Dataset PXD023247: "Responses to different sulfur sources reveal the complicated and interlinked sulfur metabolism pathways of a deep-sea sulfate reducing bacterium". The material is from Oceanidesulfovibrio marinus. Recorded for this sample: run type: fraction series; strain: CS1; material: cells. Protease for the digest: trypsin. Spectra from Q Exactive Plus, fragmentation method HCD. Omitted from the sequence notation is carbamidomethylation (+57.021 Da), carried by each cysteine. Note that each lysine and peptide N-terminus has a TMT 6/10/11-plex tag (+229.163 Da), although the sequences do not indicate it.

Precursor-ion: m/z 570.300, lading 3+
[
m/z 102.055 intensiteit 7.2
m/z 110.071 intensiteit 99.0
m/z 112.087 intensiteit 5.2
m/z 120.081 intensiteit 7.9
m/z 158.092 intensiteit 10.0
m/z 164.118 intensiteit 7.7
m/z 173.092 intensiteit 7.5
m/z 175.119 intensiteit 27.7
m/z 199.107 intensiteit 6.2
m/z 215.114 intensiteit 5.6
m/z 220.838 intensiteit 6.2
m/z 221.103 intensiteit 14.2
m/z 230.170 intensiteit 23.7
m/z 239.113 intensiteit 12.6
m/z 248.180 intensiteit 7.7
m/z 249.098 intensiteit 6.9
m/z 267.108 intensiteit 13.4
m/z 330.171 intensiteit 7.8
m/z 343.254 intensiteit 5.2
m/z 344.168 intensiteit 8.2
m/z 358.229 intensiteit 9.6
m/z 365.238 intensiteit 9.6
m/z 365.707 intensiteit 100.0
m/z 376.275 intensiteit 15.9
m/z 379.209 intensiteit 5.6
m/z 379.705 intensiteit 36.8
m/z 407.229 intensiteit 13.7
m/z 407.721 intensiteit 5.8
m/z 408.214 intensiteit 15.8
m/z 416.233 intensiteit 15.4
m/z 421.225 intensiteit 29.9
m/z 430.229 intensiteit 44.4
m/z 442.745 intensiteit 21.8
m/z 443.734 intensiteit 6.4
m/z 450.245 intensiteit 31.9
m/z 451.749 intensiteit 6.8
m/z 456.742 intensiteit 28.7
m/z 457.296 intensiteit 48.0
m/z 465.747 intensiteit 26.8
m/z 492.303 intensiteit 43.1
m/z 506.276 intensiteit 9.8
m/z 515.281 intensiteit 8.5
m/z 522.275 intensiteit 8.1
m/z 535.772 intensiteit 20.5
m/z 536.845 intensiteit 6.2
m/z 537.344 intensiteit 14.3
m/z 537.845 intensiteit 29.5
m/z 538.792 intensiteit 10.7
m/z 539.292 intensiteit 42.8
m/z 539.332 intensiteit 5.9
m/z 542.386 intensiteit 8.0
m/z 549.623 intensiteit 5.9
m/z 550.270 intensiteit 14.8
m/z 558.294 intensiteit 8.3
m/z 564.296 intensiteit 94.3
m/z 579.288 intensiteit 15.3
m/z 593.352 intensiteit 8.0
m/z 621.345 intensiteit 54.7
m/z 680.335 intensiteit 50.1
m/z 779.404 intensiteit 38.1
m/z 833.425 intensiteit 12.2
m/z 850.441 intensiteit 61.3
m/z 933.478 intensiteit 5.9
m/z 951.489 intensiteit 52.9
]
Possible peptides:
1) VYEHTAVTEAFGR [0.99]
Formula: C74[13C]4H118N19[15N]O23
From protein: Iron-sulfur cluster carrier protein (DQK91_17290, A0A6P1ZEL3)
Organism: Oceanidesulfovibrio marinus
Marked peaks: 175.119 is y1, 379.209 is y3, 450.245 is y4, 579.288 is y5, 680.335 is y6, 779.404 is y7, 850.441 is y8, 951.489 is y9, 492.303 is b2, 621.345 is b3, 379.705 is b4++, 430.229 is b5++, 465.747 is b6++, 515.281 is b7++, 158.092 is y1-NH3, 215.114 is y2-NH3, 933.478 is y9-H2O, 535.772 is y10-H2O++, 421.225 is b5-H2O++, 456.742 is b6-H2O++, 506.276 is b7-H2O++, 593.352 is a3, 564.296 is precursor-H2O+++, 173.092 is internal TA, 221.103 is internal HT-H2O, 239.113 is internal HT, 249.098 is internal EH-H2O, 267.108 is internal EH, 102.055 is Imm-E, 110.071 is Imm-H, 112.087 is Imm-R-NH3, 120.081 is Imm-F, 230.170 is intact tag